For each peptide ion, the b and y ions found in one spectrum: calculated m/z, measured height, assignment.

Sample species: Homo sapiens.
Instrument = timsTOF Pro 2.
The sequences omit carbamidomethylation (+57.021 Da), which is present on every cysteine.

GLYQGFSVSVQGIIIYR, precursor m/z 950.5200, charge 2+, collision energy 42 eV
334.176;56% b3,
338.182;22% y2,
451.266;9% y3,
462.235;9% b4,
519.256;52% b5,
564.350;53% y4,
666.325;19% b6,
677.434;27% y5,
734.456;29% y6,
753.357;21% b7,
852.425;36% b8,
862.515;30% y7,
939.457;35% b9,
1048.615;88% y9,
1147.683;35% y10,
1166.584;9% b11,
1234.715;100% y11,
1336.690;36% b13,
1381.784;36% y12,
1438.805;34% y13

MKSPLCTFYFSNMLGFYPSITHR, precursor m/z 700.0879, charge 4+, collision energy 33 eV
260.143;30% b2,
347.175;29% b3,
355.701;60% y6^2,
359.175;29% b6^2,
413.226;13% y3,
437.233;12% y7^2,
526.310;63% y4,
539.277;70% y9^2,
557.312;12% b5,
564.764;42% b9^2,
595.819;54% y10^2,
613.342;58% y5,
661.340;39% y11^2,
710.394;100% y6,
717.342;12% b6,
718.361;30% y12^2,
761.877;35% y13^2,
818.390;27% b7,
835.411;44% y14^2,
873.458;26% y7,
916.943;13% y15^2,
965.458;39% b8,
1020.526;25% y8,
1041.001;45% y17^2,
1044.475;60% b17^2,
1077.548;75% y9,
1128.522;67% b9,
1190.632;27% y10,
1321.672;40% y11

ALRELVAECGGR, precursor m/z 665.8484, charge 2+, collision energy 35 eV
341.230;27% b3,
449.193;66% y4,
470.272;46% b4,
649.272;30% y6,
682.425;13% b6,
748.341;54% y7,
753.462;35% b7,
861.425;13% y8,
882.504;34% b8,
990.467;100% y9,
1042.535;32% b9,
1156.578;42% b11

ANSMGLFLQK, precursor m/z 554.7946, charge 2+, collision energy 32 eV
273.119;36% b3,
275.171;33% y2,
388.255;28% y3,
461.181;32% b5,
535.324;64% y4,
648.408;26% y5,
705.429;100% y6,
836.470;39% y7,
923.502;36% y8,
1037.545;21% y9

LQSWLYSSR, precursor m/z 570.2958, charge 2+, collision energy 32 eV
242.150;18% b2,
262.151;35% y2,
329.182;32% b3,
349.183;16% y3,
512.246;88% y4,
625.330;54% y5,
811.410;67% y6,
898.442;100% y7,
1026.500;45% y8

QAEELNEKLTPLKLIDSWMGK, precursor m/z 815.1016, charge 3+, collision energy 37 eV
329.146;40% b3,
335.175;65% y3,
458.188;12% b4,
475.244;36% y8^2,
521.254;60% y4,
539.292;96% y9^2,
571.272;12% b5,
608.286;74% y5,
644.360;59% y11^2,
683.864;14% b12^2,
694.884;51% y12^2,
723.313;70% y6,
751.426;12% y13^2,
814.358;31% b7,
815.473;31% y14^2,
836.397;100% y7,
918.509;49% b16^2,
937.016;35% y16^2,
942.453;29% b8,
949.481;27% y8,
993.558;45% y17^2,
1058.080;94% y18^2,
1077.576;51% y9,
1122.601;77% y19^2,
1149.096;30% b20^2,
1156.584;26% b10,
1158.119;30% y20^2,
1190.660;34% y10,
1287.713;35% y11,
1388.761;25% y12